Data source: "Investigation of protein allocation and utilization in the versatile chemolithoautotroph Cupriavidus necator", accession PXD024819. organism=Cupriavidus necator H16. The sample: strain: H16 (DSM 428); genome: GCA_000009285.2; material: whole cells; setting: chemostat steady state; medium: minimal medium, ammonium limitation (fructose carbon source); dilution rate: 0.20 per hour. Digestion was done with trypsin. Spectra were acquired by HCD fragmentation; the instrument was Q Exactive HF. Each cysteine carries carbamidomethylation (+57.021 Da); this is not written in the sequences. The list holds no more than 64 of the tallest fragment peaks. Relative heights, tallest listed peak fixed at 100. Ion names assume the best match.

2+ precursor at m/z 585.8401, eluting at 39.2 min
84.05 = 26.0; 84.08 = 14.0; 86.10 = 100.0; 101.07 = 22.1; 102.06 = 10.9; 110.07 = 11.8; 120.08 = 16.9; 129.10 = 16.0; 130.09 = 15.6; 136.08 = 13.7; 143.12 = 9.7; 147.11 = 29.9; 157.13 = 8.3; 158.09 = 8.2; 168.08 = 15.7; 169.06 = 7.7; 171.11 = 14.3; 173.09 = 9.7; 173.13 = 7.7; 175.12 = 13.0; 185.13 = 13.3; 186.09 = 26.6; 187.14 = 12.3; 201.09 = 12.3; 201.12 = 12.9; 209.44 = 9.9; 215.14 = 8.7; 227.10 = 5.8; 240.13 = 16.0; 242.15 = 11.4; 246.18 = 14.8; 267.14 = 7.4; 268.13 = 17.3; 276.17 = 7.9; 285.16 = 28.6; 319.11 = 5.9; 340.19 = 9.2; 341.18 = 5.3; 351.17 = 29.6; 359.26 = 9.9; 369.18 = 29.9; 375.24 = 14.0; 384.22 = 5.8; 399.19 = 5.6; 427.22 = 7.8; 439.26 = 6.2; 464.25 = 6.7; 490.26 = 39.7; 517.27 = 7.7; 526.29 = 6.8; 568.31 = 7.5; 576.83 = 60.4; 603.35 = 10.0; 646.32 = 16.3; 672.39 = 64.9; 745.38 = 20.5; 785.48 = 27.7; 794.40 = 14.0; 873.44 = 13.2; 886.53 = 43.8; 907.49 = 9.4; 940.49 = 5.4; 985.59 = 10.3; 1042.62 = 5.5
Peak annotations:
y1 147.11
y2 246.18
y3 359.26
y6 672.39
y7 785.48
y8 886.53
y9 985.59
y10 1042.62
b2 186.09
b3 285.16
y1-H2O 129.10
y1-NH3 130.09
b2-H2O 168.08
b2-NH3 169.06
b3-H2O 267.14
b3-NH3 268.13
b4-NH3 369.18
b6-H2O 568.31
b8-H2O 794.40
b9-H2O 907.49
a1 101.07
a2 158.09
precursor-H2O²⁺ 576.83
int(VT-CO) 173.13
int(TL-CO) 187.14
int(VT) 201.12
int(TL) 215.14
int(PE) 227.10
int(PEL) 340.19
int(LSPE) 427.22
int(PELV) 439.26
imm. E-H2O 84.05
imm. K-NH3 84.08
imm. L/I 86.10
imm. E 102.06
Suggested sequence: QGVTLSPELVK (99%)
Mods: none | Elemental formula: C52H91N13O17 | Share of listed intensity explained: 66% | Cleavages seen: 8 of 10 | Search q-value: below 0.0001 | Taxon: Cupriavidus necator | Measured neutral mass: 1169.666 Da